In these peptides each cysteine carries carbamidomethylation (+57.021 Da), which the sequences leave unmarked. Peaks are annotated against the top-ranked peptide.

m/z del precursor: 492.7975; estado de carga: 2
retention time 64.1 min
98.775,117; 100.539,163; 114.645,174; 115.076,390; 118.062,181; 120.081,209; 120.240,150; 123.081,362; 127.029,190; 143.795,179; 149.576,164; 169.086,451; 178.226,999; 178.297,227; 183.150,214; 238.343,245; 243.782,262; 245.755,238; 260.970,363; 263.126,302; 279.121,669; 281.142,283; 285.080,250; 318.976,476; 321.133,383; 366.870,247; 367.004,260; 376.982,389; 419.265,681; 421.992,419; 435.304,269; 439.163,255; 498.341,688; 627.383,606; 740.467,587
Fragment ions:
498.341,y4
627.383,y5
740.467,y6
419.265,y7 2+
120.081,imm F
Likeliest peptide: FPLEPIIR
Estimated probability: 99%
Mods: none
Precursor mass error: +0.0 ppm
Share of listed intensity explained: 23%
Backbone bonds with an ion: 4 of 7
Protein: Osmiophilic body protein G377 (PBANKA_1463000, A0A509B231)
Observed mass: 983.580 Da

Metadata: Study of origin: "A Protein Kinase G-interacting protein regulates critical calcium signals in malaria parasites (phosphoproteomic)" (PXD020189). Sample origin: Plasmodium berghei ANKA. Sample conditions: strain: ANKA. Proteins were cut into peptides with trypsin. Data acquired on Orbitrap Fusion Lumos.